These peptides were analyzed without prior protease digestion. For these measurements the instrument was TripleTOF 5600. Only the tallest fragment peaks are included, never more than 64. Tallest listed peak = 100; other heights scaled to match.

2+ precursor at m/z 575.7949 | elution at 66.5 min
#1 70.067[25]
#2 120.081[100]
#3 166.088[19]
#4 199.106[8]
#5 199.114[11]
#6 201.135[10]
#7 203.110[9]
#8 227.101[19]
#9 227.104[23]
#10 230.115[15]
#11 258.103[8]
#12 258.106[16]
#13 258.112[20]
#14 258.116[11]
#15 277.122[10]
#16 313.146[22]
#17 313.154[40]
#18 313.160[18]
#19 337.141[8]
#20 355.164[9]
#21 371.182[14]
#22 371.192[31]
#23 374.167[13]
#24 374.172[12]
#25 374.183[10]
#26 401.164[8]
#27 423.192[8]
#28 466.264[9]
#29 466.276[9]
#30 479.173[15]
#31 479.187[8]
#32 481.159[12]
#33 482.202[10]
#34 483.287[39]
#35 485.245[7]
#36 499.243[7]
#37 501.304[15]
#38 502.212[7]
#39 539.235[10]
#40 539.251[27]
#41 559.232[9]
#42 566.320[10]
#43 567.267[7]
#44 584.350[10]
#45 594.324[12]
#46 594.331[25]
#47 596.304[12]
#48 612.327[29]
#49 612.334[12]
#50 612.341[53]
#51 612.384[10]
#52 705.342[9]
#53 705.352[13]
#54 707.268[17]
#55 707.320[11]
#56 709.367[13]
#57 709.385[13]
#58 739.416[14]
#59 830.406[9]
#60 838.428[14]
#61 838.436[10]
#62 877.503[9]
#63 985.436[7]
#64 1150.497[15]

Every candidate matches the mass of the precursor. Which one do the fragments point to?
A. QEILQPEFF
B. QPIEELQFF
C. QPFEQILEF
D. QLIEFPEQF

Select A (QEILQPEFF). The b and y ions that match come to 8 for A, 3 for B, 1 for C and 2 for D.

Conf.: 0.99
Fragment matches: 120.081 -> imm. F | 313.154 -> y2 | 371.192 -> b3 | 539.251 -> y4 | 70.067 -> imm. P | 166.088 -> y1 | 258.106 -> b2 | 230.115 -> a2 | 838.428 -> b7 | 709.385 -> b6 | 374.172 -> PEF internal | 612.334 -> b5 | 594.324 -> b5-H2O | 466.264 -> b4-H2O